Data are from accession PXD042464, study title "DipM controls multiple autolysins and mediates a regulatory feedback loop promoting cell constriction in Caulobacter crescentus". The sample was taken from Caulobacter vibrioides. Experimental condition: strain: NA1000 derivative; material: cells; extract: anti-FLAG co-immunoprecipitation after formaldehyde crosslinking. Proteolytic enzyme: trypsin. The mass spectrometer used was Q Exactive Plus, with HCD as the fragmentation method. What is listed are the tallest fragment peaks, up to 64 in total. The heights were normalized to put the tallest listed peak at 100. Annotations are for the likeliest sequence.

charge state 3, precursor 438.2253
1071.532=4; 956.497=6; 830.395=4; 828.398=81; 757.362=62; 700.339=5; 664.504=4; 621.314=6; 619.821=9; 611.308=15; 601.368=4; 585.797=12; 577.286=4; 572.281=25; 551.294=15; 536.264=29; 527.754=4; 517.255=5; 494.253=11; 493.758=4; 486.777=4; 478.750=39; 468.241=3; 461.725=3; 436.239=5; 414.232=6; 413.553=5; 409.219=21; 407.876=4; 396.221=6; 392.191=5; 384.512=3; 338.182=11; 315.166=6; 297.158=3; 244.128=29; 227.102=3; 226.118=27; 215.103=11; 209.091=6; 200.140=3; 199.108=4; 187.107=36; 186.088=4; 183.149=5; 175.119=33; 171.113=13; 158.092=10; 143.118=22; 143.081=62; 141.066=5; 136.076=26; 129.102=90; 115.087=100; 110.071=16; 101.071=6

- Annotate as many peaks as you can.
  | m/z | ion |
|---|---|
| 175.119 | y1 |
| 338.182 | y2 |
| 409.219 | y3 |
| 572.281 | y4 |
| 700.339 | y5 |
| 757.362 | y6 |
| 828.398 | y7 |
| 956.497 | y8 |
| 478.750 | y8²⁺ |
| 536.264 | y9²⁺ |
| 585.797 | y10²⁺ |
| 621.314 | y11²⁺ |
| 143.081 | b2 |
| 158.092 | y1-NH3 |
| 392.191 | y3-NH3 |
| 527.754 | y9-NH3²⁺ |
| 577.286 | y10-NH3²⁺ |
| 468.241 | b5-NH3 |
| 115.087 | a2 |
| 143.118 | AV-CO internal |
| 171.113 | AV internal |
| 186.088 | GQ internal |
| 187.107 | VD-CO internal |
| 200.140 | KA internal |
| 215.103 | VD internal |
| 244.128 | DK internal |
| 315.166 | DKA internal |
| 414.232 | AVDK internal |
| 101.071 | imm Q |
| 136.076 | imm Y |

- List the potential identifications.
  - AAVDKAGQYAYR (0.99)

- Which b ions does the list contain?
  b2.

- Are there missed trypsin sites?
  1 missed: after K5.